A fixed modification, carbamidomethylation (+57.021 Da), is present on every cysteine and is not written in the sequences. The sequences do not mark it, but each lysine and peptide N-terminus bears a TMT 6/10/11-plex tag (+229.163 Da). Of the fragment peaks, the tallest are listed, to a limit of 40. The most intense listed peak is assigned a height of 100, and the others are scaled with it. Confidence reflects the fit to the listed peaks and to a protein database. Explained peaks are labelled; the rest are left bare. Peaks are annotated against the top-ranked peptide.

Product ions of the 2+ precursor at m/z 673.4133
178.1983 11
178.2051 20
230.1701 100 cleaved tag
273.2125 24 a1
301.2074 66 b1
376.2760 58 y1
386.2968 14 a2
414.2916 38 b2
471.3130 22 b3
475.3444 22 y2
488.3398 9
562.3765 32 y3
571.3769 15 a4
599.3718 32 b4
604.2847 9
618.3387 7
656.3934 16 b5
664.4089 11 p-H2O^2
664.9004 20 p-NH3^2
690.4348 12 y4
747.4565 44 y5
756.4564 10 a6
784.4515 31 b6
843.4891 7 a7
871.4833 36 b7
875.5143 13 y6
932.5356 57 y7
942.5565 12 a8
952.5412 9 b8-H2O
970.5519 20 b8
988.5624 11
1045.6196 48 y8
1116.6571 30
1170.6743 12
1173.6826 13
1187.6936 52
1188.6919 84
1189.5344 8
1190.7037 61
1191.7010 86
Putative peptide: ALGQGQSVK (prob. 99%)
Elemental formula: C53[13C]8H106N14[15N]2O17
Monoisotopic mass: 1344.8131 Da
Precursor mass error: -0.8 ppm
From protein: Nicotinamide/nicotinic acid mononucleotide adenylyltransferase 3 (Nmnat3, Q99JR6)
Residues the ladder does not order: none

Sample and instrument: The biological material was derived from Mus musculus. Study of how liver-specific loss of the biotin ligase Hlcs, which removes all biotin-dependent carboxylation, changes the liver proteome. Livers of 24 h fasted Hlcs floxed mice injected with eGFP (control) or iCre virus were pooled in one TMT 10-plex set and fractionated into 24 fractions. Sample details: run type: fraction series; material: liver; genotype: Hlcs floxed; time: 24 h fasted; tmt mix: eGFP-injected control and iCre-injected Hlcs liver knockout; fraction: 6. The proteins underwent trypsin digestion. MS2 spectra: HCD, acquired on Orbitrap Fusion Lumos.